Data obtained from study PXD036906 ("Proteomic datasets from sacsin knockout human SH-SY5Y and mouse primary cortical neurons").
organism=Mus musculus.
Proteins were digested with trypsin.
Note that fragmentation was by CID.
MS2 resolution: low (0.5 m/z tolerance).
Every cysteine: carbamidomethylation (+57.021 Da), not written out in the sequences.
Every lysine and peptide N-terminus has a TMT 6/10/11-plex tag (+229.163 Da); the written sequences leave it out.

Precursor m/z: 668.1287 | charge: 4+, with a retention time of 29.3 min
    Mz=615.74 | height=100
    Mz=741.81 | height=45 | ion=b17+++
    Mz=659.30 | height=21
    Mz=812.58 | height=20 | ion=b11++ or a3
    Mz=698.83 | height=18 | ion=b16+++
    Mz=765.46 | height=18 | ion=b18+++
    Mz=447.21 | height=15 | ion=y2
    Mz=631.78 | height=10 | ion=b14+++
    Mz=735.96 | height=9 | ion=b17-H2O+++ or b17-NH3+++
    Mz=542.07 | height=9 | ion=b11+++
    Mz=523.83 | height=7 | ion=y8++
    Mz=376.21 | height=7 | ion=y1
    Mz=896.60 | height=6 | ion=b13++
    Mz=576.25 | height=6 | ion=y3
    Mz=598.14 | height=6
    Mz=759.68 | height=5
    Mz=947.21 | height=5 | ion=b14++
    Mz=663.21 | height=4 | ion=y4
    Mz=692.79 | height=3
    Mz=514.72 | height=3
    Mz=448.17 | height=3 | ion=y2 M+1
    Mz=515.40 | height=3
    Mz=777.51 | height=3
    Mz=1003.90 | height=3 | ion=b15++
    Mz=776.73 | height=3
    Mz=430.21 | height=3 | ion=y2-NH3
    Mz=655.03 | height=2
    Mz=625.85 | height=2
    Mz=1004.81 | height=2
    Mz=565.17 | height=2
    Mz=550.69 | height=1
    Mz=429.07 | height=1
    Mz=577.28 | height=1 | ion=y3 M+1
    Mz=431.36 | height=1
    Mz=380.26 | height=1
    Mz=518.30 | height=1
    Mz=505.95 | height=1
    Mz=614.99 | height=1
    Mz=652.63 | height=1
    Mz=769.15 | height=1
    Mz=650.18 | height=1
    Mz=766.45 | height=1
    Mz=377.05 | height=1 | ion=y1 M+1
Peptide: RKPPTANNSQAPATNSEAK, probability 90%
Mods: only the fixed ones | Formula: C105[13C]12H196N31[15N]3O36 | Calculated monoisotopic mass: 2668.4865 Da | Precursor error: -0.3 ppm | Share of listed intensity explained: 53% | Bond coverage: 7 of 18 | Protein's organism: Mus musculus | Residues whose order the peaks leave open: R1-A11, P12-A13